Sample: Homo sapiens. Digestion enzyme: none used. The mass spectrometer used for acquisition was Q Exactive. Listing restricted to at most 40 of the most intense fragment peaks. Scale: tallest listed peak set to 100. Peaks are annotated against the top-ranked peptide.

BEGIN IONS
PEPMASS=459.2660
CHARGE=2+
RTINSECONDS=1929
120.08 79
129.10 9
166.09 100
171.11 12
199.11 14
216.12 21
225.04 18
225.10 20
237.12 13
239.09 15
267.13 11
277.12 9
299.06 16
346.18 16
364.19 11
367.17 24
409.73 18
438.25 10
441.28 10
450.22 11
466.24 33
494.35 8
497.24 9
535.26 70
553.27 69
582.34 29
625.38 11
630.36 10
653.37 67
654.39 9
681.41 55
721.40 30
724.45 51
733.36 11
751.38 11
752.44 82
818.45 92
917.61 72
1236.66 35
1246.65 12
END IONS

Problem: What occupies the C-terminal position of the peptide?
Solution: Phenylalanine, i.e. F.

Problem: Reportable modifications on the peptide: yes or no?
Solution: No.

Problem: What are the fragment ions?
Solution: 166.09 = y1, 237.12 = y2, 409.73 = y8^2, 582.34 = internal-PVRGTA, 681.41 = b7, 721.40 = y7, 724.45 = a8, 752.44 = b8, 818.45 = y8

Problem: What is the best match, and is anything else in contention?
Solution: VPVRGTAAF
Confidence: 95%
Next best: nothing close

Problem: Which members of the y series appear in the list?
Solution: y1, y2, y7 and y8.